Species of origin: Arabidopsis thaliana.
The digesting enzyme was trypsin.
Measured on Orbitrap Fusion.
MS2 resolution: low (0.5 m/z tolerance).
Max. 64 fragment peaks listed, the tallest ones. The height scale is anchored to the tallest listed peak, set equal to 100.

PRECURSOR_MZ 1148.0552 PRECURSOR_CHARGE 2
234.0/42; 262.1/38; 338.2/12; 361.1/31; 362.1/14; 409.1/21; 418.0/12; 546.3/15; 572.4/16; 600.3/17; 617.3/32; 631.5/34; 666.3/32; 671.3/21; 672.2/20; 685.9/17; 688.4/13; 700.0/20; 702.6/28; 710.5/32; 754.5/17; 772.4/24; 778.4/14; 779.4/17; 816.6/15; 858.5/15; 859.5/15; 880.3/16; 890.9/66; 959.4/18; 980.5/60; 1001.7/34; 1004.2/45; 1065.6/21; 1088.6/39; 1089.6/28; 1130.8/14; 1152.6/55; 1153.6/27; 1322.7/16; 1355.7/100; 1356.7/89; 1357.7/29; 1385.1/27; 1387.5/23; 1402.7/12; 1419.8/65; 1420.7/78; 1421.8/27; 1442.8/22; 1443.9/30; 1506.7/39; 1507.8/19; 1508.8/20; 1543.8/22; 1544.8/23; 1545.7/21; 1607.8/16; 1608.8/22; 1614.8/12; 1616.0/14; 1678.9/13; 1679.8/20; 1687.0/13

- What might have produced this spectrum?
  NFVGQAATSPGISGQTIQESM(ox)R (confidence 0.99)

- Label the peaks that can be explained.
  1419.8 (y13+); 1152.6 (y10+); 234.0 (a2+); 1506.7 (y14+); 262.1 (b2+); 617.3 (b6+); 666.3 (y5+); 710.5 (y13++); 361.1 (b3+); 1153.6 (y10+ 13C); 772.4 (b8-NH3+); 671.3 (b7-NH3+); 1065.6 (y9+); 409.1 (y3+); 1507.8 (y14+ 13C); 600.3 (b6-NH3+); 779.4 (y6+); 1322.7 (y12+); 1607.8 (y15+); 859.5 (b9-NH3+); 546.3 (b5+); 858.5 (b9-H2O+); 688.4 (b7+); 1678.9 (y16+); 1402.7 (y13-NH3+)

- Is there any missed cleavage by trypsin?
  Zero.

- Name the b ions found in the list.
  b2, b3, b5, b6 and b7.